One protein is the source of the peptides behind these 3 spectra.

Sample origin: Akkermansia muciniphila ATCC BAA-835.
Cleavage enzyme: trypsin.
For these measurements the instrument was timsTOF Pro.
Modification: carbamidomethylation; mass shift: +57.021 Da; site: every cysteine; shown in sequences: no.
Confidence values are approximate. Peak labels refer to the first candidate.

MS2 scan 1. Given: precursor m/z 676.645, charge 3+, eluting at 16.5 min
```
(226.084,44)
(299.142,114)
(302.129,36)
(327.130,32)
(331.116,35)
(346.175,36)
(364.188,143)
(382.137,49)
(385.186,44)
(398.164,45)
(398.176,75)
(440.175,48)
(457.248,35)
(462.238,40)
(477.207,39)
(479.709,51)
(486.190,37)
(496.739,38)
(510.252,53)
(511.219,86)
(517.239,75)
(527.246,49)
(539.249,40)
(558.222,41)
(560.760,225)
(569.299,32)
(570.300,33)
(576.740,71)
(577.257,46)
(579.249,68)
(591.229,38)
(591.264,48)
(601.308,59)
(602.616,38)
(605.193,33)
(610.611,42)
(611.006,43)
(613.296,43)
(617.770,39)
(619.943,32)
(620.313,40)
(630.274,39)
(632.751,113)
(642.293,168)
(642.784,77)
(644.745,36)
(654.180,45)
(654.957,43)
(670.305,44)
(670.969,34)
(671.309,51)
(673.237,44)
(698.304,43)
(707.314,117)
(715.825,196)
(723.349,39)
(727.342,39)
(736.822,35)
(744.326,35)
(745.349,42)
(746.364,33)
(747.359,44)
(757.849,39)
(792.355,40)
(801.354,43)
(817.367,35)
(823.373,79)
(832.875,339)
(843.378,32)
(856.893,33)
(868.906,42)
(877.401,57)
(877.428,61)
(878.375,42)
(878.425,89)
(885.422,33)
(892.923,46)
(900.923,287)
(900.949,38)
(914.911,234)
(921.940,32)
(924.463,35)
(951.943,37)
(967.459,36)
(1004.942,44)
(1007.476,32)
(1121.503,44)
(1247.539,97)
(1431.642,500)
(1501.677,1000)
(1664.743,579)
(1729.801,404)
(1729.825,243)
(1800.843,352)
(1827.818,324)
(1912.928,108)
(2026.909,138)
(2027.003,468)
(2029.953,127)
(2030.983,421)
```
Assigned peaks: 1501.677 (y13), 1664.743 (y14), 832.875 (y14^2), 1827.818 (y15), 560.760 (y10^2), 715.825 (y12^2), 642.293 (y11^2), 364.188 (b3), 707.314 (y12-NH3^2), 511.219 (int. AFYE), 877.428 (y8), 671.309 (p-NH3^3 isotope), 527.246 (b4), 398.164 (int. ENPG), 745.349 (b6), 723.349 (y6), 727.342 (b6-H2O), 346.175 (b3-H2O), 457.248 (y4), 670.969 (p-NH3^3), 843.378 (b14^2)
ID: SLYYAFYENPGEHNAPR, confident

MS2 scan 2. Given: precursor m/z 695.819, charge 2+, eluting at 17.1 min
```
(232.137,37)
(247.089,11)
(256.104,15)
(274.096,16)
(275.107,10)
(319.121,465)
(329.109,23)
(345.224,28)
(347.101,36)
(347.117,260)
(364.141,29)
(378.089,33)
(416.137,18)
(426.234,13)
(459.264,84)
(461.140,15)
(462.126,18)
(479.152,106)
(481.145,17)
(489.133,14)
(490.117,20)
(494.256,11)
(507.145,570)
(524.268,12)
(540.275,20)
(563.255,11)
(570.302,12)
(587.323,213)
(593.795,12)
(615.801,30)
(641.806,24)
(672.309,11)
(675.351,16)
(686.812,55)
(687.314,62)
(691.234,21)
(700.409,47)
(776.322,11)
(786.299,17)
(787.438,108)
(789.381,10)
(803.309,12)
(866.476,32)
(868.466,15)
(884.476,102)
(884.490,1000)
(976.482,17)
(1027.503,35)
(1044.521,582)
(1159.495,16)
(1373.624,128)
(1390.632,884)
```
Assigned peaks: 884.490 (y8), 1390.632 (p), 1044.521 (y9), 507.145 (b3), 319.121 (a2), 347.117 (b2), 587.323 (y5), 787.438 (y7), 479.152 (a3), 459.264 (y4), 687.314 (p-NH3^2), 686.812 (p-H2O^2), 700.409 (y6), 232.137 (y2), 1027.503 (y9-NH3), 866.476 (y8-H2O), 615.801 (y10^2), 345.224 (y3), 329.109 (b2-H2O), 691.234 (b5), 540.275 (int. PSIQN), 786.299 (b6-H2O), 1159.495 (b9), 489.133 (b3-H2O), 426.234 (int. PSIQ), 570.302 (y5-NH3)
ID: CWCPSIQNLGR, confident

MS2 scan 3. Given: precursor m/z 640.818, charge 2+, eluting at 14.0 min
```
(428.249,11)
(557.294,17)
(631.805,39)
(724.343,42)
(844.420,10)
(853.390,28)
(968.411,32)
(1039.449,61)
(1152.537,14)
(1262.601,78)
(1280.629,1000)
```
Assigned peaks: 1280.629 (p), 1039.449 (y9), 724.343 (y6), 631.805 (p-H2O^2), 968.411 (y8), 853.390 (y7), 557.294 (b5), 1152.537 (y10), 428.249 (b4), 844.420 (b8)
ID: KLADEGMVFDR, confident

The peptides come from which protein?
Sulfatase (Amuc_1033, B2UQX4).

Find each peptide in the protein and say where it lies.
KLADEGMVFDR (63-73), CWCPSIQNLGR (223-233), SLYYAFYENPGEHNAPR (480-496).

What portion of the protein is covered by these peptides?
39 of 581 residues (7%).